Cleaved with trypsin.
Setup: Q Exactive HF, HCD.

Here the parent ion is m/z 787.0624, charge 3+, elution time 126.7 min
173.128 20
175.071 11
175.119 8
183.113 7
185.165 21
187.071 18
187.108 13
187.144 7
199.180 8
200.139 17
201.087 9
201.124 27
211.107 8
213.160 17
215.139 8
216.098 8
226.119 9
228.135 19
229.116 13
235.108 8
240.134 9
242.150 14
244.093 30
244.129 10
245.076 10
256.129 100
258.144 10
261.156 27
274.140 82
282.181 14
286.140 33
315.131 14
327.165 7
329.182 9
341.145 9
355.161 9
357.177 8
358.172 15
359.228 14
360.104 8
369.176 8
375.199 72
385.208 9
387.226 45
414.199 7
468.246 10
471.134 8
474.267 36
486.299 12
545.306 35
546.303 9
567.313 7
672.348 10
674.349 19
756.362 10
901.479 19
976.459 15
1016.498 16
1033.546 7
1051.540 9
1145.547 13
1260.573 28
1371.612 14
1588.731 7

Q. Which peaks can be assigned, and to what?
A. y2 +NK = 261.16, y3 +N = 375.20, y4 +V = 474.27, y5 +A = 545.31, y6 +E = 674.35, y8 +LN = 901.48, y9 +D = 1016.50, y10 +E = 1145.55, y11 +D = 1260.57, y14 +SLQ = 1588.73, b2 +SS = 175.07, b3 +V = 274.14, b4 +I = 387.23, b5 +V = 486.30, b7 +GE = 672.35, y2-NH3 = 244.13, y3-NH3 = 358.17, y12-NH3 = 1371.61, b3-H2O = 256.13, a4 = 359.23, int(SL-CO) = 173.13, int(SL-H2O) = 183.11, int(VI-CO) = 185.17, int(GE) = 187.07, int(SV) = 187.11, int(LN-CO) = 200.14, int(EA) = 201.09, int(SL) = 201.12, int(VI) = 213.16, int(QD-CO) = 216.10, int(LN) = 228.14, int(LQ) = 242.15, int(QD) = 244.09, int(DE) = 245.08, int(VGE) = 286.14, int(NEA) = 315.13, int(SLQ) = 329.18, int(LQD) = 357.18, int(DED) = 360.10, int(VGEV) = 385.21, int(NEAV) = 414.20

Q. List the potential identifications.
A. SSVIVGEVSLQDEDLNEAVNNK
ID confidence: 99%

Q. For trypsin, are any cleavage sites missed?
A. None.

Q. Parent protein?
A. Sjogren's syndrome/scleroderma autoantigen 1 (Autoantigen p27) (CELE_Y39A1A.3, G5EEN7, Caenorhabditis elegans), residues 103 to 124.

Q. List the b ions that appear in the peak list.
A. b2, b3, b4, b5 and b7.

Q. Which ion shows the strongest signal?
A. That's b3-H2O at m/z 256.129, in other words the first 3 residues (SSV), charge 1+ after loss of water.